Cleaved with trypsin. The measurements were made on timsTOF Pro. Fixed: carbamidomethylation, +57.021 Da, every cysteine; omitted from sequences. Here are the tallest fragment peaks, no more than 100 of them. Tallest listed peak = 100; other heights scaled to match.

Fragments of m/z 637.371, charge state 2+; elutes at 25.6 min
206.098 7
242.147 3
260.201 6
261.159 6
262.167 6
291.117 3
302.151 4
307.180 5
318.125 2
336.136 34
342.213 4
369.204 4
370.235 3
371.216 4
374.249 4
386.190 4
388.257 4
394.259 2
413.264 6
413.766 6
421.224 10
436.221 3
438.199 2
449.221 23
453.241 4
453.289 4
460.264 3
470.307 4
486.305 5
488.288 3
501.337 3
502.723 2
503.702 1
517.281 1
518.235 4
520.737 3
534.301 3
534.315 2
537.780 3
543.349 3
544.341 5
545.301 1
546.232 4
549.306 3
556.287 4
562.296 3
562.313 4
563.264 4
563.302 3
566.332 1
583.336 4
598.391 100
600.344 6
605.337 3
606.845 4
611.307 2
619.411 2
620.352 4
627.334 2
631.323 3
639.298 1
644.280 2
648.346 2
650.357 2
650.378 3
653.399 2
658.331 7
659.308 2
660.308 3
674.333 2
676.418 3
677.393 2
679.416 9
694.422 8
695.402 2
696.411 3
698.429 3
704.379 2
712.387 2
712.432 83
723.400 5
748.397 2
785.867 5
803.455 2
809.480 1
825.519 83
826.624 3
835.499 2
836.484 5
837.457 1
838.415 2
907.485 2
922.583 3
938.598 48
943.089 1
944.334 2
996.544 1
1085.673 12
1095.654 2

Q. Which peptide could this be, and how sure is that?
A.
  GMFLLNPLQLK (very high)

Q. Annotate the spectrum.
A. 260.201 [y2+] | 261.159 [internal-FL] | 318.125 [b3-H2O+] | 336.136 [b3+] | 388.257 [y3+] | 413.264 [y7++] | 413.766 [y7++ 13C] | 421.224 [a4+] | 449.221 [b4+] | 488.288 [internal-FLLN] | 501.337 [y4+] | 543.349 [y9++] | 562.313 [b5+] | 598.391 [y5+] | 600.344 [y10-NH3++] | 658.331 [b6-H2O+] | 695.402 [y6-NH3+] | 712.432 [y6+] | 825.519 [y7+] | 938.598 [y8+] | 996.544 [b9-H2O+] | 1085.673 [y9+]

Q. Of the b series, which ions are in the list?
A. b3, b4 and b5.

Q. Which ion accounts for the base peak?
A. m/z 598.391 is y5+: the last 5 residues (PLQLK), charge 1+.